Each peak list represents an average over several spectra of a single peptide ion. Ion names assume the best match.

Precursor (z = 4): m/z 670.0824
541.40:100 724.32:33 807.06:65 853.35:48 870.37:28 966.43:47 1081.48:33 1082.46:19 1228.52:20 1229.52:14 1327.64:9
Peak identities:
724.32	y6
853.35	y7 +E
1081.48	b9
541.40	b9 2+
1228.52	b10 +F
1327.64	b11 +V
807.06	b14 2+ +VGE
966.43	y8 or b8
1082.46	b9 isotope
1229.52	b10 isotope
Possible peptides:
#1 HERPSYVPDFVVGEVLENFGVC[+57.0215]K, very likely
Modifications: carbamidomethylation on C22 | Monoisotopic mass: 2676.3006 Da | Explained intensity: 93% | Bonds covered: 6 of 22 | Order taken from the database: H1-D9, V12-E14, V15-L16, N18-K23

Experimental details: The sample was obtained from Zea mays. Fragmentation technique: HCD. MS2 resolution: low (0.5 m/z tolerance).